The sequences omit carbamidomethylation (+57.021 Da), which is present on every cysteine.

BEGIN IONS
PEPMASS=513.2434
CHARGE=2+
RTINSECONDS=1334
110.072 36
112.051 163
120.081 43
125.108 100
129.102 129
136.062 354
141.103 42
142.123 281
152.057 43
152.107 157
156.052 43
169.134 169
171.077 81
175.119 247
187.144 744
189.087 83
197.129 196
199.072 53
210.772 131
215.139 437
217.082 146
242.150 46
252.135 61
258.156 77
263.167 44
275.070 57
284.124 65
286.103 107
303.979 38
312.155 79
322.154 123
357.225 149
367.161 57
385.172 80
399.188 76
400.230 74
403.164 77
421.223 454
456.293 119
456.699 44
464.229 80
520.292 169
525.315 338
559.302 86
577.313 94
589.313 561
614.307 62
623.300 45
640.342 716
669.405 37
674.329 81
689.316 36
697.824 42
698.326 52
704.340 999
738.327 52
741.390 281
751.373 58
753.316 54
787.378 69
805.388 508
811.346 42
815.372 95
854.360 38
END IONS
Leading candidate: EM[Dioxidation]GVIAAM[Oxidation]R
Est. probability: 30%
Assigned peaks: [(175.119, "y1"), (258.156, "y2-CH4SO"), (275.070, "b2-H2O"), (322.154, "y2"), (400.230, "y4-CH4SO"), (464.229, "y4"), (577.313, "y5"), (669.405, "y7-CH4SO")]

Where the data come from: The sample was sourced from Mus musculus. Sample details: material: brain hemisphere dissociated cells; genotype: wild type (R6/2 littermate); treatment: UV cross-linked (254 nm); extract: oligo(dT) pull-down of RNA-bound peptides; method: Q Exactive HF, C18 nanoLC, DDA. Digestion was done with trypsin. Precursor fragmentation: HCD.